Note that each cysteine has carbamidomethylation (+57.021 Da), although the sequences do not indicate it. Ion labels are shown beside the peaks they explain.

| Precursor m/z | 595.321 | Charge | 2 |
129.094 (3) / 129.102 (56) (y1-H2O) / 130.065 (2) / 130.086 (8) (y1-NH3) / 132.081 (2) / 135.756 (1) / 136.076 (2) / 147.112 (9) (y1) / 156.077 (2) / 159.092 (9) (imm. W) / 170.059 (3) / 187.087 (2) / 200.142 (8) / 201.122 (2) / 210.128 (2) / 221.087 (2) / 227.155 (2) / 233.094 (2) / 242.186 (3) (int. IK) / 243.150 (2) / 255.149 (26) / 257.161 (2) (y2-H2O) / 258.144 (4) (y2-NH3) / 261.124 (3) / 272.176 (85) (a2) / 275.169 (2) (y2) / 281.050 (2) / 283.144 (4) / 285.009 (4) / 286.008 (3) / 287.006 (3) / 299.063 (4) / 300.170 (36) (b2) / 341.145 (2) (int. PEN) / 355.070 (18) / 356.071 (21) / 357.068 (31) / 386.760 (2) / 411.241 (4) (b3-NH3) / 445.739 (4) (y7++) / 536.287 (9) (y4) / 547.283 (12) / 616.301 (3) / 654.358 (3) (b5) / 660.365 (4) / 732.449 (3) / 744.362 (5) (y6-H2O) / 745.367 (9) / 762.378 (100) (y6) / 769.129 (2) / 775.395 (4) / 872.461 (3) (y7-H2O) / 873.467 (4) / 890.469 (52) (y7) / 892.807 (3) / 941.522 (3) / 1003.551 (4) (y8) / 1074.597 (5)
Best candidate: WIKPENFQK
Assignment confidence: secure, 99%
Mods: none; Monoisotopic mass: 1188.6291 Da; Matched intensity: 66%; Bond coverage: 6 of 8; Protein's organism: Homo sapiens

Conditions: Sample: Homo sapiens. The spectra were recorded with HCD fragmentation.